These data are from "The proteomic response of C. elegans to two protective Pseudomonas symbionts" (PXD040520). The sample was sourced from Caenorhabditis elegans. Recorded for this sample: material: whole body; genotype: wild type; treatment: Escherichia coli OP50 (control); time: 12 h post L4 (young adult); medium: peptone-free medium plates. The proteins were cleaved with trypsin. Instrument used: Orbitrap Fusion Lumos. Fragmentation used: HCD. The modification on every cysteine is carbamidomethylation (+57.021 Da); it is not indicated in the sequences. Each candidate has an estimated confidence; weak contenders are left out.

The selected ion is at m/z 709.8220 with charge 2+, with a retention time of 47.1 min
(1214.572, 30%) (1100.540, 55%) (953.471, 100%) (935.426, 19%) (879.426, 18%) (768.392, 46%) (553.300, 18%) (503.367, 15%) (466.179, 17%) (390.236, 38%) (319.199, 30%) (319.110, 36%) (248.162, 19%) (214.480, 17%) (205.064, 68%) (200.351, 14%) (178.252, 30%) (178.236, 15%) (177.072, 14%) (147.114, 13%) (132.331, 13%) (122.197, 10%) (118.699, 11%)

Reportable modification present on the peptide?
Yes, list oxidation on M1.

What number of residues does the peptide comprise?
13 amino acid residues.

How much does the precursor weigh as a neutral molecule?
Neutral mass: 1417.629 Da; formula: (m/z − 1.00728) × 2.

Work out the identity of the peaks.
147.11 y(1)
248.16 y(2)
319.20 y(3)
390.24 y(4)
553.30 y(5)
768.39 y(7)
953.47 y(9)
1100.54 y(10)
1214.57 y(11)
205.06 b(2)
319.11 b(3)
466.18 b(4)
879.43 y(8)-NH3
177.07 a(2)

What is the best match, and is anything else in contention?
M(ox)GNFGQTNYAATK (99%)

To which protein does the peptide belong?
(3R)-3-hydroxyacyl-CoA dehydrogenase (dhs-25, Q19246), residues 148 to 160.

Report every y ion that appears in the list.
y1, y2, y3, y4, y5, y7, y9, y10 and y11.